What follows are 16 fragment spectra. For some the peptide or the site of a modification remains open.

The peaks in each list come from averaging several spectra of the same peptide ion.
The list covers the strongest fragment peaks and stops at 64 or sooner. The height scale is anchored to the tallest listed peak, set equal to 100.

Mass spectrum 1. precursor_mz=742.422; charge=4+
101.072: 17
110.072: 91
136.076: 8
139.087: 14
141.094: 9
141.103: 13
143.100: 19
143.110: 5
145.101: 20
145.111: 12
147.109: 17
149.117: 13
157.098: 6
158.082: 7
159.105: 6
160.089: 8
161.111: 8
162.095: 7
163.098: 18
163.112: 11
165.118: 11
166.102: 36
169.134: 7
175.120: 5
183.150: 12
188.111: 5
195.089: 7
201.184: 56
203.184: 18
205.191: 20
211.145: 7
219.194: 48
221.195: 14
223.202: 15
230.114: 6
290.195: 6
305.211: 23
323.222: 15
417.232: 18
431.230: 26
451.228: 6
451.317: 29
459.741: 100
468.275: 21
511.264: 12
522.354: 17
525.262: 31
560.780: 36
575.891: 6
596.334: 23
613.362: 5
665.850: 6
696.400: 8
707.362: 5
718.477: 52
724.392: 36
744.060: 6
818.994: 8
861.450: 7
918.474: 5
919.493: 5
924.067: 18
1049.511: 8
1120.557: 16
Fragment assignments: y1 = 451.32; y2 = 522.35; y4 = 718.48; y5²⁺ = 575.89; y9²⁺ = 818.99; y11²⁺ = 924.07; b1 = 468.28; b2 = 596.33; b3 = 724.39; b4 = 861.45; b4²⁺ = 431.23; b5 = 918.47; b5²⁺ = 459.74; b6 = 1049.51; b6²⁺ = 525.26; b7 = 1120.56; b7²⁺ = 560.78; b9²⁺ = 665.85; b3-NH3 = 707.36; b5-NH3²⁺ = 451.23; a3 = 696.40; int. PL-CO = 183.15; int. HG = 195.09; int. PL = 211.15; int. TQ = 230.11; imm(Q) = 101.07; imm(H) = 110.07; imm(Y) = 136.08; intact tag = 305.21
First choice: (itraq8)-YQQHGMAPLTQEQK(itraq8)PVAK(itraq8)
Chance of being right: 99%
Other contenders: -

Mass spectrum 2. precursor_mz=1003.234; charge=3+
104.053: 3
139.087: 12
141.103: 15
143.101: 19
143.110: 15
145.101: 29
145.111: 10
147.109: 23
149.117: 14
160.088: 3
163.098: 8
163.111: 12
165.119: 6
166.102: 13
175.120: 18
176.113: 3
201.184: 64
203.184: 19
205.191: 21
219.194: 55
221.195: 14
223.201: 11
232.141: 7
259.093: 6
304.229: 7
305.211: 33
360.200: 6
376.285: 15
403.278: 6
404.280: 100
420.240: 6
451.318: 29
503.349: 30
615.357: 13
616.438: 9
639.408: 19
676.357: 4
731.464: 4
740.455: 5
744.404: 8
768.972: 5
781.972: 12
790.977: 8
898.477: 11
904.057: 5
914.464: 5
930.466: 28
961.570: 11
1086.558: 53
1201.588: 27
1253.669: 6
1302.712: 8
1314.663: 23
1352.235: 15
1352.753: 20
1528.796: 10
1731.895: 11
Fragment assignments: y1 = 175.12; y2 = 232.14; y3 = 360.20; y6 = 615.36; y7 = 744.40; y9 = 930.47; y11 = 1086.56; y12 = 1201.59; y13 = 1314.66; y15 = 1528.80; y22²⁺ = 1302.71; b1 = 404.28; b2 = 503.35; b3 = 616.44; b6²⁺ = 639.41; b8²⁺ = 740.46; b9²⁺ = 790.98; b11²⁺ = 904.06; b12²⁺ = 961.57; y18-H2O²⁺ = 914.46; b9-H2O²⁺ = 781.97; a1 = 376.29; int. EE = 259.09; intact tag = 305.21
First choice: (itraq8)-VVINK(itraq8)DTTTIIDGVGEEAAIQGR
Chance of being right: 99%
Other contenders: -

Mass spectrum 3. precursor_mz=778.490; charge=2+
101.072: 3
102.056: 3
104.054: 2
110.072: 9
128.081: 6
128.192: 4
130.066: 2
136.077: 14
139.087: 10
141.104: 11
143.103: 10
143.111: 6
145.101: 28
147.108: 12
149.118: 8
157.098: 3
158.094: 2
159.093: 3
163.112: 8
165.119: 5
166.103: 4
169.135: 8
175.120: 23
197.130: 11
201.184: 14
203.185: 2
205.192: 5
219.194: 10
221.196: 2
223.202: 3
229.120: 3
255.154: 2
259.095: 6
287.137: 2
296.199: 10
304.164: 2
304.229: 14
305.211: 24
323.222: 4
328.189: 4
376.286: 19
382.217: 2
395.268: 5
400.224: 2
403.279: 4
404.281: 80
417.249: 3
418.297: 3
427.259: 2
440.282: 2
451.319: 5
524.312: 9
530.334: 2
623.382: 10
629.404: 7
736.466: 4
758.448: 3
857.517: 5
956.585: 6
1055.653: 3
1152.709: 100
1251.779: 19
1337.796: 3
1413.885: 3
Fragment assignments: y1 = 175.12; y2 = 304.16; y3 = 417.25; y4 = 530.33; y5 = 629.40; y6 = 758.45; y7 = 857.52; y8 = 956.59; y9 = 1055.65; y10 = 1152.71; b1 = 404.28; y1-NH3 = 158.09; y2-NH3 = 287.14; y3-NH3 = 400.22; a1 = 376.29; int. PV-CO = 169.14; int. PV = 197.13; int. VE = 229.12; int. PVV = 296.20; int. VVE = 328.19; int. PVVV = 395.27; int. VVVE = 427.26; int. PVVVE = 524.31; int. PVVVEV = 623.38; imm(E) = 102.06; intact tag = 305.21
First choice: (itraq8)-VPVVVEVILER
Chance of being right: 99%
Other contenders: -

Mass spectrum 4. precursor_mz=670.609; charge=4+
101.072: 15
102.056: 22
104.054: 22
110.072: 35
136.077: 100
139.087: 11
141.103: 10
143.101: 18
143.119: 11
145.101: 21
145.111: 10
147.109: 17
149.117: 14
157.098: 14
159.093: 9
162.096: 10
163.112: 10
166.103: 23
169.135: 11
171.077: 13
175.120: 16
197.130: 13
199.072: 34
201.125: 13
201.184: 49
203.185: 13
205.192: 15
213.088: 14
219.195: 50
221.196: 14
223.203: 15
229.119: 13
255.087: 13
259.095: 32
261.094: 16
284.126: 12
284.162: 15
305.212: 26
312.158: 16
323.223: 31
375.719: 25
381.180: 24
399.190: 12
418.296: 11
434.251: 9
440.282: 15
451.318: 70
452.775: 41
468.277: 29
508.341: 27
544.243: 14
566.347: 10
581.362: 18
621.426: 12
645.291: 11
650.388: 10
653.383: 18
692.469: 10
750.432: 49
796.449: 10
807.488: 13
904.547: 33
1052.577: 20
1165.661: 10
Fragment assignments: y1 = 451.32; y2 = 566.35; y3 = 653.38; y4 = 750.43; y4²⁺ = 375.72; b1 = 468.28; b2 = 581.36; b4 = 796.45; b8 = 1052.58; b9 = 1165.66; b3-H2O = 650.39; a1 = 440.28; imm(Q) = 101.07; imm(E) = 102.06; imm(M) = 104.05; imm(Y) = 136.08; intact tag = 305.21
First choice: (itraq8)-YLSQAGAGLMELDYLPSDK(itraq8)
Chance of being right: 99%
Other contenders: -

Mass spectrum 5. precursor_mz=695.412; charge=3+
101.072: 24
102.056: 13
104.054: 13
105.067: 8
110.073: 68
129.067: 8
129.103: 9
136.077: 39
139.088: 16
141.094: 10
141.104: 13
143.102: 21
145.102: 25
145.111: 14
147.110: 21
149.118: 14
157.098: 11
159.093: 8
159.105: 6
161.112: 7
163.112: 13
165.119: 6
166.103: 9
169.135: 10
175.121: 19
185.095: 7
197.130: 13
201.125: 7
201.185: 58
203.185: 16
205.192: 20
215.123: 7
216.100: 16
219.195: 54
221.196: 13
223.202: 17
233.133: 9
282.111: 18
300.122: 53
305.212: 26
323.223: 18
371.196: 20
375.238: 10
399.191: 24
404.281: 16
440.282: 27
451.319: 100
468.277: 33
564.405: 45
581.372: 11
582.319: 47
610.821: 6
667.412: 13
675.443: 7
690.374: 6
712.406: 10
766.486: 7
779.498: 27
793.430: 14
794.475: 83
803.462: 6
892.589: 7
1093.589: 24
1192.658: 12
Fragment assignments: y1 = 451.32; y2 = 564.41; y4 = 779.50; y5 = 892.59; b1 = 468.28; b2 = 582.32; b4 = 794.48; b7 = 1093.59; b8 = 1192.66; y3-NH3 = 675.44; a1 = 440.28; a3 = 667.41; a4 = 766.49; int. PSD-H2O = 282.11; int. PSD = 300.12; int. VPSD = 399.19; imm(Q) = 101.07; imm(Y) = 136.08; intact tag = 305.21
First choice: (itraq8)-YNLVPSDVISQIK(itraq8)
Chance of being right: 99%
Other contenders: -

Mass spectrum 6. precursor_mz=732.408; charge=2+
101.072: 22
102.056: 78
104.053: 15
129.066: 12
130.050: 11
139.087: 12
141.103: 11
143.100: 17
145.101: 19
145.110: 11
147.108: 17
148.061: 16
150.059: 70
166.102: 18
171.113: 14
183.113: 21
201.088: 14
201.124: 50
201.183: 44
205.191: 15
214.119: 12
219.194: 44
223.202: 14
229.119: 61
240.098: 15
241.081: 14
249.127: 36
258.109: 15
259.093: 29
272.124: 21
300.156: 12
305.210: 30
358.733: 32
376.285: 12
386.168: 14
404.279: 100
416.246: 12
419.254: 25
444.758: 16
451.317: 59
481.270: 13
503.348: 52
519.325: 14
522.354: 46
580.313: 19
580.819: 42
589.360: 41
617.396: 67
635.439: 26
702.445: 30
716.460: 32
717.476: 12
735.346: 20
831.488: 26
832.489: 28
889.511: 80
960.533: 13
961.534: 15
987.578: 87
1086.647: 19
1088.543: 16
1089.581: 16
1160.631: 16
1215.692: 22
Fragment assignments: y1 = 150.06; y2 = 249.13; b1 = 404.28; b2 = 503.35; b3 = 617.40; b4 = 716.46; b7 = 987.58; b8 = 1086.65; b9 = 1215.69; a1 = 376.29; int. VGD = 272.12; int. NVGD = 386.17; imm(E) = 102.06; imm(M) = 104.05; intact tag = 305.21; b4 M+1 = 717.48
First choice: (itraq8)-VVNVGDVVEVM
Chance of being right: 98%
Other contenders: -

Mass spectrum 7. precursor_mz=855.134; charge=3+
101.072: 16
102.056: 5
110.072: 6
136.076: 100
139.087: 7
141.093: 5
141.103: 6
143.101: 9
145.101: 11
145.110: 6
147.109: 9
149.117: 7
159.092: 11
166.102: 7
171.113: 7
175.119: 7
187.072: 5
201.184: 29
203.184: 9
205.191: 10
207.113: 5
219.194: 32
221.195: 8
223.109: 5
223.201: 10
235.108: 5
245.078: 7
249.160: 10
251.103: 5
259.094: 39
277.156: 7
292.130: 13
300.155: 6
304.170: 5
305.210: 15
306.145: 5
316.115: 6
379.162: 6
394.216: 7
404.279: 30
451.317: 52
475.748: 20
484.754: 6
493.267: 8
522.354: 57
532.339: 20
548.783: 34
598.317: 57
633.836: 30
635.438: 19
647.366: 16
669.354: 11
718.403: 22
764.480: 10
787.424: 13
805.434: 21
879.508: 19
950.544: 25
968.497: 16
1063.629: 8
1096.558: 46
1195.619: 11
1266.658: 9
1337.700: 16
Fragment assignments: y1 = 451.32; y2 = 522.35; y3 = 635.44; y4 = 764.48; y5 = 879.51; y6 = 950.54; y7 = 1063.63; b1 = 404.28; b2 = 532.34; b3 = 647.37; b4 = 718.40; b5 = 805.43; b6 = 968.50; b7 = 1096.56; b8 = 1195.62; b9 = 1266.66; b10 = 1337.70; b5-H2O = 787.42; int. VA = 171.11; int. N(deam)A = 187.07; int. AY-CO = 207.11; int. SY-CO = 223.11; int. AY = 235.11; int. DE = 245.08; int. YL-CO = 249.16; int. SY = 251.10; int. YL = 277.16; int. YQ = 292.13; int. LAD = 300.16; int. AAY = 306.15; int. ADE = 316.12; int. SYQ = 379.16; imm(Q) = 101.07; imm(E) = 102.06; imm(Y) = 136.08; intact tag = 305.21
First choice: (itraq8)-VQN(deam)ASYQVAAYLADEIAK(itraq8)
Chance of being right: 99%
Other contenders: -

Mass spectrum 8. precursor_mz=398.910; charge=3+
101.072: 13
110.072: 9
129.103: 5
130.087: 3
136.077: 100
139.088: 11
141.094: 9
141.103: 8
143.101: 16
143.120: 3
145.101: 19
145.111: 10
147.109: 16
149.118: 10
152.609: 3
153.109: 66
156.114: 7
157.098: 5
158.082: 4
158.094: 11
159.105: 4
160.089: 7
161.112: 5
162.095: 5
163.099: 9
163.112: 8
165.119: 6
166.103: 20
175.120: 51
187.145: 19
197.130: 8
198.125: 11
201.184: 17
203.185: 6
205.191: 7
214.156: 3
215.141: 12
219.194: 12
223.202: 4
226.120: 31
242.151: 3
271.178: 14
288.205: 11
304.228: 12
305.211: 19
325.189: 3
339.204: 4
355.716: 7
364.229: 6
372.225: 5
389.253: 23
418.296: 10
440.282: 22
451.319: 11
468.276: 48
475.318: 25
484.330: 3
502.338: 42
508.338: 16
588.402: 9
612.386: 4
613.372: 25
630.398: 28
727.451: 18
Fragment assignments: y1 = 175.12; y2 = 288.21; y3 = 389.25; y4 = 502.34; y5 = 630.40; y6 = 727.45; y6²⁺ = 364.23; b1 = 468.28; y1-NH3 = 158.09; y2-NH3 = 271.18; y3-NH3 = 372.23; y4-H2O = 484.33; y5-H2O = 612.39; y5-NH3 = 613.37; y6-NH3²⁺ = 355.72; a1 = 440.28; int. LT-CO = 187.15; int. LT-H2O = 197.13; int. PQ-CO = 198.13; int. QL-CO = 214.16; int. LT = 215.14; int. PQ = 226.12; int. QL = 242.15; int. PQL = 339.20; imm(Q) = 101.07; imm(Y) = 136.08; intact tag = 305.21
First choice: (itraq8)-YPQLTIR
Chance of being right: 99%
Other contenders: -

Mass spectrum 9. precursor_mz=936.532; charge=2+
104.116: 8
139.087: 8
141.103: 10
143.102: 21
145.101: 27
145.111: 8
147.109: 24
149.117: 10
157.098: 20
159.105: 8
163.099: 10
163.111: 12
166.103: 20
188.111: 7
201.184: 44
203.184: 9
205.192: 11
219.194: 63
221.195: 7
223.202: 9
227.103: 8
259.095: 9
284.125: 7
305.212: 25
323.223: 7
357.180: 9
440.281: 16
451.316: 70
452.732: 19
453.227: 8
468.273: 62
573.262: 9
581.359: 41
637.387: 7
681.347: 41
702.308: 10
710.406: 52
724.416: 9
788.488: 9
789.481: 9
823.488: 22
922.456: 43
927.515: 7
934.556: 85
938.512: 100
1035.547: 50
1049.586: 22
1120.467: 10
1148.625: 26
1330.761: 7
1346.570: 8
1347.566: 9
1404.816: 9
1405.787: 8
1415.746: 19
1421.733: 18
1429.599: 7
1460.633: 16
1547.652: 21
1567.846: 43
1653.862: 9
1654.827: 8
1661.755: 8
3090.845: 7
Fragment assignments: y1 = 451.32; y3 = 637.39; y4 = 724.42; y6 = 934.56; y7 = 1049.59; y10 = 1404.82; b1 = 468.27; b2 = 581.36; b3 = 710.41; b4 = 823.49; b5 = 938.51; b6 = 1035.55; b7 = 1148.63; b10 = 1421.73; a1 = 440.28; precursor-H2O²⁺ = 927.52; intact tag = 305.21
First choice: (itraq8)-YLEIDPLSADK(itraq8)
Chance of being right: 99%
Other contenders: -

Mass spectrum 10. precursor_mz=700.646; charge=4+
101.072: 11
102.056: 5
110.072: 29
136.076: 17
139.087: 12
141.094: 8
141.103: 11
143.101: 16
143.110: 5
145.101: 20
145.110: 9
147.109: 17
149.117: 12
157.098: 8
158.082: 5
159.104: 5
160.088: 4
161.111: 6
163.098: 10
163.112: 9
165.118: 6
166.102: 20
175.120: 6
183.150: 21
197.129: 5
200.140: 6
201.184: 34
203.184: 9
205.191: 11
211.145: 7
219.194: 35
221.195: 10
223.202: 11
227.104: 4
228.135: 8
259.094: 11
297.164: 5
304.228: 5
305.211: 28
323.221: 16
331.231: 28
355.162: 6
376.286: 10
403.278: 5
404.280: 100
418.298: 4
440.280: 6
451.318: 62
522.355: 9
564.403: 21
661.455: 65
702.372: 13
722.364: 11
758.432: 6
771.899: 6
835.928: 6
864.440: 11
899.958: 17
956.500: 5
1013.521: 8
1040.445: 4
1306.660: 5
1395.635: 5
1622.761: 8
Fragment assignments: y1 = 451.32; y2 = 564.40; y3 = 661.46; y3²⁺ = 331.23; b1 = 404.28; b4 = 758.43; b8 = 1306.66; b9²⁺ = 722.36; b10²⁺ = 771.90; b11²⁺ = 835.93; b12²⁺ = 864.44; b13²⁺ = 899.96; b14²⁺ = 956.50; b15²⁺ = 1013.52; a1 = 376.29; int. IP-CO = 183.15; int. VQ-CO = 200.14; int. IP = 211.15; int. PE = 227.10; int. VQ = 228.14; int. PEQ = 355.16; imm(Q) = 101.07; imm(E) = 102.06; imm(H) = 110.07; imm(Y) = 136.08; intact tag = 305.21
First choice: (itraq8)-VPEQYQQEHVQGAINIPLK(itraq8)
Chance of being right: 99%
Other contenders: -

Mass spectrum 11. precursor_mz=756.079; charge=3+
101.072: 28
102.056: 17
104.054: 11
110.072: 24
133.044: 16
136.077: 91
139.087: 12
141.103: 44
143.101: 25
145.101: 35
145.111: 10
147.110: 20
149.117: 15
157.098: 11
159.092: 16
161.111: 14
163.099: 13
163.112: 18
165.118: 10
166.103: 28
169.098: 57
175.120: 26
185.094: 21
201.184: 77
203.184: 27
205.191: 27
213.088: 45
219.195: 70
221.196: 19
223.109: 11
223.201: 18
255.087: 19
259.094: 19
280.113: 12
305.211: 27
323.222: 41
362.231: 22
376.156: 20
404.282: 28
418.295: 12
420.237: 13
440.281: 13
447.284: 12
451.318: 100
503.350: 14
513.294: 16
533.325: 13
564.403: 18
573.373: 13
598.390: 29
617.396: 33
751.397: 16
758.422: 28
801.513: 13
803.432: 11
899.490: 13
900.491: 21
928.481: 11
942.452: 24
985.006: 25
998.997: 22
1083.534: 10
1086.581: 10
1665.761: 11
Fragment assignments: y1 = 175.12; y5 = 573.37; y7 = 803.43; y8 = 900.49; y10 = 1086.58; b1 = 404.28; b2 = 503.35; b3 = 617.40; b5 = 801.51; imm(Y) = 136.08; intact tag = 305.21
First choice: (itraq8)-VVNIASYQ(deam)VSPN(deam)DVVSIR
Chance of being right: 60%
Other contenders: (itraq8)-VVN(deam)IASYQVSPN(deam)DVVSIR - 35%
The peaks do not settle the modification site.

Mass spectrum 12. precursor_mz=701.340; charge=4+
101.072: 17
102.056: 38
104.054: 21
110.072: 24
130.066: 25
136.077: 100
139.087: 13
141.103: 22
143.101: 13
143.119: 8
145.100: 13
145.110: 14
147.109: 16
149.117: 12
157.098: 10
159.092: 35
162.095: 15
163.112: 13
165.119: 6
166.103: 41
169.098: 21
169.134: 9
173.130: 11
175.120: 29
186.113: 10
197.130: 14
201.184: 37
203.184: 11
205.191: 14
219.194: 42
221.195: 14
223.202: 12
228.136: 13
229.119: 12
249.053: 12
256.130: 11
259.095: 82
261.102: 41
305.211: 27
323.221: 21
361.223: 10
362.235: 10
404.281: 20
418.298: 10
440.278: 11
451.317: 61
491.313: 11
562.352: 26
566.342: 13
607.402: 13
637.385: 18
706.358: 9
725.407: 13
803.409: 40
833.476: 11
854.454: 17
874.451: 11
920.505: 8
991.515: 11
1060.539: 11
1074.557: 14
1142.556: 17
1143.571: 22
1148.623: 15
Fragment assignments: y1 = 175.12; y3 = 361.22; y6 = 706.36; y7 = 803.41; y8 = 874.45; y9 = 1060.54; b1 = 404.28; b2 = 491.31; b3 = 562.35; b4 = 725.41; b5 = 854.45; y10-H2O = 1143.57; imm(E) = 102.06; imm(M) = 104.05; imm(Y) = 136.08; imm(W) = 159.09; intact tag = 305.21
First choice: (itraq8)-VSAYEAADDGLNMTWAPMVDVSR
Chance of being right: 99%
Other contenders: -

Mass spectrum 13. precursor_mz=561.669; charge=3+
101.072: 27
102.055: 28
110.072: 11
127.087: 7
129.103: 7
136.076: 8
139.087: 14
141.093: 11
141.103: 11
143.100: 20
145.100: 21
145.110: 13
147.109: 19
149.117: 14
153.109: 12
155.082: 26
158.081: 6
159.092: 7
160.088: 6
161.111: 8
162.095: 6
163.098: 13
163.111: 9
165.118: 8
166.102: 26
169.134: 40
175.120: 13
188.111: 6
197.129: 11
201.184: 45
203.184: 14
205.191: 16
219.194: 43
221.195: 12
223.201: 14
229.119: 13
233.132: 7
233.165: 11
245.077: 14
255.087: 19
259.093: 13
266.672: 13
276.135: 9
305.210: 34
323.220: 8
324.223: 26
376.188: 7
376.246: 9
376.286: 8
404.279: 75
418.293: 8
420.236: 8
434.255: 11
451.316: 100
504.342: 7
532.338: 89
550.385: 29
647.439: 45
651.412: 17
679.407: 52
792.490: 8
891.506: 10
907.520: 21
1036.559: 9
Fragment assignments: y1 = 451.32; y2 = 550.39; y3 = 647.44; y3²⁺ = 324.22; y5 = 891.51; b1 = 404.28; b2 = 532.34; b3 = 679.41; b4 = 792.49; b5 = 907.52; b6 = 1036.56; a1 = 376.29; a2 = 504.34; a3 = 651.41; int. PV-CO = 169.13; int. PV = 197.13; int. ID = 229.12; int. DE = 245.08; int. QF = 276.14; int. FID = 376.19; imm(Q) = 101.07; imm(E) = 102.06; intact tag = 305.21
First choice: (itraq8)-VQFIDEPVK(itraq8)
Chance of being right: 99%
Other contenders: -

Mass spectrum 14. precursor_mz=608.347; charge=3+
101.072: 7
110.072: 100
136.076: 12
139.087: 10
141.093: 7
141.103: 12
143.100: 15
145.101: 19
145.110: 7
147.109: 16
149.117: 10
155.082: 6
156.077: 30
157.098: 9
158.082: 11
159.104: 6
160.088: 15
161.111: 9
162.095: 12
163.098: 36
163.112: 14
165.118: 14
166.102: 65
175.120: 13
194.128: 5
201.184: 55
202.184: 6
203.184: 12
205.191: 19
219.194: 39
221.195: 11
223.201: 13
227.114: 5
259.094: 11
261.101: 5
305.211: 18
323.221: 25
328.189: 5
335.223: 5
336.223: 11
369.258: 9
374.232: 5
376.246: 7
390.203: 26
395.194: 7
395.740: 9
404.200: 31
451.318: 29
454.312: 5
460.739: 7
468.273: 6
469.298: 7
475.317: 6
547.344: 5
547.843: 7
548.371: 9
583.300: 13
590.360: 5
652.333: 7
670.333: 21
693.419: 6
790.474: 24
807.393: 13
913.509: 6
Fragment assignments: y1 = 451.32; y4 = 693.42; y5 = 790.47; y5²⁺ = 395.74; b1 = 468.27; b2 = 583.30; b3 = 670.33; b4 = 807.39; b4²⁺ = 404.20; b5²⁺ = 460.74; b4-H2O²⁺ = 395.19; imm(Q) = 101.07; imm(H) = 110.07; imm(Y) = 136.08; intact tag = 305.21
First choice: (itraq8)-YDSHLLPGGQK(itraq8)
Chance of being right: 99%
Other contenders: -

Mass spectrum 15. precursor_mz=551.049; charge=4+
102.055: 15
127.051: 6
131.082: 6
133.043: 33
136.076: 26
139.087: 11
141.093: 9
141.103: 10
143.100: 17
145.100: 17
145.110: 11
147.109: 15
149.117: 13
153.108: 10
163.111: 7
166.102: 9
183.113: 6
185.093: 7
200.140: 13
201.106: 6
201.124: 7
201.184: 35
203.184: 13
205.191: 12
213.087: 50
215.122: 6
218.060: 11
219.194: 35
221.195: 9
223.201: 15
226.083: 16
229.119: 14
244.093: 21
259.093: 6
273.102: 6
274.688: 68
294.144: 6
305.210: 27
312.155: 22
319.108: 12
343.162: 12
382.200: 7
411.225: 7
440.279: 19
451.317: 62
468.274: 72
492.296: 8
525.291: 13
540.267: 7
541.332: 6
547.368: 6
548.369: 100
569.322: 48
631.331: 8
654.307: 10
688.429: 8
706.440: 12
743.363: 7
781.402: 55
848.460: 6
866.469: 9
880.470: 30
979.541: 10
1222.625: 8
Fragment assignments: y1 = 451.32; y2 = 548.37; y2²⁺ = 274.69; y4 = 706.44; y5 = 866.47; b1 = 468.27; b2 = 569.32; b4 = 781.40; b5 = 880.47; b6 = 979.54; b8 = 1222.63; y4-H2O = 688.43; y5-H2O = 848.46; a1 = 440.28; a2 = 541.33; int. PD-CO = 185.09; int. VE-CO = 201.12; int. PD = 213.09; int. C(cam)G = 218.06; int. EN-H2O = 226.08; int. VE = 229.12; int. EN = 244.09; int. PDV = 312.16; int. C(cam)GT = 319.11; int. VEN = 343.16; int. PDVV = 411.23; int. PDVVE = 540.27; int. PDVVEN = 654.31; imm(E) = 102.06; imm(C(cam)) = 133.04; imm(Y) = 136.08; intact tag = 305.21
First choice: (itraq8)-YTPDVVENIC(cam)GTPK(itraq8)
Chance of being right: 99%
Other contenders: -

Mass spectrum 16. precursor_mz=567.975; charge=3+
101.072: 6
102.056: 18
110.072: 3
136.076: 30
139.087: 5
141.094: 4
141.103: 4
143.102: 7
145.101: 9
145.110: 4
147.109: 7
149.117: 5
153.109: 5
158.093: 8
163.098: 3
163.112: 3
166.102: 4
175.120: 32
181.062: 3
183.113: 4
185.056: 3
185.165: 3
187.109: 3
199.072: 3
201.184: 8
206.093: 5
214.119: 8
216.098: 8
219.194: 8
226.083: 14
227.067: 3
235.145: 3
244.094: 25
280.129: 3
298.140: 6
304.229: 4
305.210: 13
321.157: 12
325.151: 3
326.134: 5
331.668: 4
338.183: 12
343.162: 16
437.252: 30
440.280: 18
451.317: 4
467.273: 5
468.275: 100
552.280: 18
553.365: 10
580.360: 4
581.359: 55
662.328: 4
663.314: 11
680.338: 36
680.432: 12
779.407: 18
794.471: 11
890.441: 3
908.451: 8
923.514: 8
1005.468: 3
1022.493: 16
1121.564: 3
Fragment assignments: y1 = 175.12; y2 = 338.18; y3 = 437.25; y4 = 552.28; y5 = 680.34; y6 = 779.41; y7 = 908.45; y8 = 1022.49; y9 = 1121.56; b1 = 468.28; b2 = 581.36; b3 = 680.43; b4 = 794.47; b5 = 923.51; y1-NH3 = 158.09; y2-NH3 = 321.16; y5-H2O = 662.33; y5-NH3 = 663.31; y5-H2O²⁺ = 331.67; y7-H2O = 890.44; y8-NH3 = 1005.47; a1 = 440.28; a2 = 553.37; int. VN = 214.12; int. NE-CO = 216.10; int. NE-H2O = 226.08; int. NE = 244.09; int. VNE-H2O = 325.15; int. VNE = 343.16; imm(Q) = 101.07; imm(E) = 102.06; imm(Y) = 136.08; intact tag = 305.21
First choice: (itraq8)-YIVNEVQDVYR
Chance of being right: 99%
Other contenders: -

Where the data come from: Material from Escherichia coli was analysed. Fragmentation mode: HCD.